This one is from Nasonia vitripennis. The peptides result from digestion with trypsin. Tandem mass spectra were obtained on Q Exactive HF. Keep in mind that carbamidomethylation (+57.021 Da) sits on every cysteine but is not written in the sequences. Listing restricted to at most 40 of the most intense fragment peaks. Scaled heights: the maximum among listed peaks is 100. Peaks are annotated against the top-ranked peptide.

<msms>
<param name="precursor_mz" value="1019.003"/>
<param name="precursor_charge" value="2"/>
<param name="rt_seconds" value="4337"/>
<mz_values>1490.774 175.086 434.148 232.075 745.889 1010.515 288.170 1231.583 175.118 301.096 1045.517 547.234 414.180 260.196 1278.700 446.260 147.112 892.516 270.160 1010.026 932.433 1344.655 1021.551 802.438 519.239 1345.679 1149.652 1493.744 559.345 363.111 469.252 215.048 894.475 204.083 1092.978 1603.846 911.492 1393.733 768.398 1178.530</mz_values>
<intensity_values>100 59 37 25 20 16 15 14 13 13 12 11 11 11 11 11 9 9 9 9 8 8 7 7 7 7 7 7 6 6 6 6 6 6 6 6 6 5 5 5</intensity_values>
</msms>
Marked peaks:
ion	m/z
y1	147.112
y2	260.196
y4	446.260
y5	559.345
y8	892.516
y9	1021.551
y10	1149.652
y11	1278.700
y12	1393.733
y13	1490.774
y13(2+)	745.889
y14	1603.846
y14(2+)	802.438
b2	232.075
b3	434.148
b4	547.234
y15-H2O(2+)	894.475
a2	204.083
a4	519.239
internal-CW(ox)	363.111
Peptide matches: {"ACW(ox)IPDEKEGYLLGEIK": 0.90}
Modified residues: oxidation on W3
Elemental formula: C92H141N21O29S
Theoretical neutral mass: 2035.9925 Da
Cleavages seen: 12 of 16
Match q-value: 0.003
Measured neutral mass: 2035.991 Da
Order not shown by the fragments: A1-C2, G10-L12, G14-E15